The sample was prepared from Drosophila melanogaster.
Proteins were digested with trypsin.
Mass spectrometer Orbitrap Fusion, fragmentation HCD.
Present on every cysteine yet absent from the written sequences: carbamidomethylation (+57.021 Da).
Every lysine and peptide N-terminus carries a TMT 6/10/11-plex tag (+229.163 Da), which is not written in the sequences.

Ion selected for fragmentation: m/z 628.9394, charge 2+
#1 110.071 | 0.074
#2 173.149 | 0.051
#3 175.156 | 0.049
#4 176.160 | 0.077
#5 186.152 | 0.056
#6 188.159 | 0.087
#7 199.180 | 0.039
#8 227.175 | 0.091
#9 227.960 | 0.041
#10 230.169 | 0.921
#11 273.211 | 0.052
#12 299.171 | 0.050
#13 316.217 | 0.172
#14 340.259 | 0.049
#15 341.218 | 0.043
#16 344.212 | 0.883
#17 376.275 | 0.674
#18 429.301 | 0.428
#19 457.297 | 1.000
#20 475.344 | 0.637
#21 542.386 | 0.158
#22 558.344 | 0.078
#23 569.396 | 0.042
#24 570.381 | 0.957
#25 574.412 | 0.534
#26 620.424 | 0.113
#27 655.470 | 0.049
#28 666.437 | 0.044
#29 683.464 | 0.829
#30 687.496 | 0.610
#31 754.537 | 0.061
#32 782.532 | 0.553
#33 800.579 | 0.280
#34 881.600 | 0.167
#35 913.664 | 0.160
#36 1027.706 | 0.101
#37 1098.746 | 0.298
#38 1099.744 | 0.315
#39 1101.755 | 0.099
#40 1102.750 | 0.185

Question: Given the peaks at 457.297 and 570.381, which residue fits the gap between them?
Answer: The two peaks differ by 113.084; this matches leucine or isoleucine (L/I), residue mass 113.084.

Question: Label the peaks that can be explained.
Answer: y1 = 376.275 | y2 = 475.344 | y3 = 574.412 | y4 = 687.496 | y5 = 800.579 | y6 = 913.664 | b1 = 344.212 | b2 = 457.297 | b3 = 570.381 | b4 = 683.464 | b5 = 782.532 | b6 = 881.600 | b4-NH3 = 666.437 | a1 = 316.217 | a2 = 429.301 | a3 = 542.386 | a4 = 655.470 | a5 = 754.537 | precursor-NH3++ = 620.424 | internal-LI-CO = 199.180 | internal-LI = 227.175 | internal-LIL = 340.259 | tag ion = 230.169

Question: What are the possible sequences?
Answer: NLILVVK
Conf.: 99%
Close rivals: none